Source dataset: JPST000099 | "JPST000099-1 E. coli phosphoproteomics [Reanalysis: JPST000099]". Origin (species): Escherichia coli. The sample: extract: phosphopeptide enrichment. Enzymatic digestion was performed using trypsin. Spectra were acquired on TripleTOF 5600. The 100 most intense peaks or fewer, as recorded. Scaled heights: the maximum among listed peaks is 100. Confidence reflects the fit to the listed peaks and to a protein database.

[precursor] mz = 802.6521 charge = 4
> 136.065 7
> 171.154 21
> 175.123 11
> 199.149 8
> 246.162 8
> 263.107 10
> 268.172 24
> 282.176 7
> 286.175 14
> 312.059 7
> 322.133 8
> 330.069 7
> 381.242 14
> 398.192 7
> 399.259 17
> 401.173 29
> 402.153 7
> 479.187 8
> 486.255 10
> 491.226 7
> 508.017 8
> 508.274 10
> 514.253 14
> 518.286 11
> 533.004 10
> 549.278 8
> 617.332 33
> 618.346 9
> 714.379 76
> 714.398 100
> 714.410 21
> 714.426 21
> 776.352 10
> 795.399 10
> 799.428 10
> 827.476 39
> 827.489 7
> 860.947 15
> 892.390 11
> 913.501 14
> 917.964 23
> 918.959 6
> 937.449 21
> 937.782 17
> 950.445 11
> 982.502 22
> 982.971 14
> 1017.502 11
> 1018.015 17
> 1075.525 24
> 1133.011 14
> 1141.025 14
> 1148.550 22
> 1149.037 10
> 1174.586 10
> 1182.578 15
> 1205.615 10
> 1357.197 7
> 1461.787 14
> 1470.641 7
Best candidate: VVSLPSTDIFDAQDEEYRESVLPSNVAAR, 0.90
PTMs: none | Share of listed intensity explained: 34% | Bond coverage: 10 of 28 | Protein: Transketolase 2 (tktB, P33570) | Species: Escherichia coli | Neutral mass: 3206.579 Da
Explained peaks: 286.175 = b3; 399.259 = b4; 514.253 = int PSTDI; 617.332 = y6; 714.398 = y7; 799.428 = b8; 827.476 = y8; 917.964 = y16²⁺; 1017.502 = y18²⁺; 1133.011 = b20-NH3²⁺; 1148.550 = y20²⁺; 1174.586 = b11; 1461.787 = y13